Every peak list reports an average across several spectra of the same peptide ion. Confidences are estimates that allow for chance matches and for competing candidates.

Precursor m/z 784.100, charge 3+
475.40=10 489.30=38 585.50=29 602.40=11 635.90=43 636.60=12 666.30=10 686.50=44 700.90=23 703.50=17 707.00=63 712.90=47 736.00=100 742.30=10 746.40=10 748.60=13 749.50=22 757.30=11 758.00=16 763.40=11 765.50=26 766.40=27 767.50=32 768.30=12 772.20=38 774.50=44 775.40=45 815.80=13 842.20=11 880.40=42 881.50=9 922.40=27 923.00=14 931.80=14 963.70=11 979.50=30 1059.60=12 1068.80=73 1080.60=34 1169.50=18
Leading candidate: DVPIDGAVIVTTPQGIATLDVQK (99%)
Molecular formula: C104H176N26O35
Matched intensity: 58%
Taxon: Schizosaccharomyces pombe
Identified fragments: 489.30: y4, 585.50: y11++, 602.40: y5, 635.90: y12++, 686.50: y13++, 703.50: y6, 736.00: y14++, 749.50: b8-H2O, 767.50: b8, 774.50: y7, 842.20: y16++, 880.40: b9, 881.50: b9 M+1, 931.80: b19++, 963.70: y19++, 979.50: b10, 1068.80: y21++, 1080.60: b11, 1169.50: y11

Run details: The sample material stems from Schizosaccharomyces pombe. Fragment ions were generated by CID. Low-resolution MS/MS; allow 0.5 m/z on fragment masses.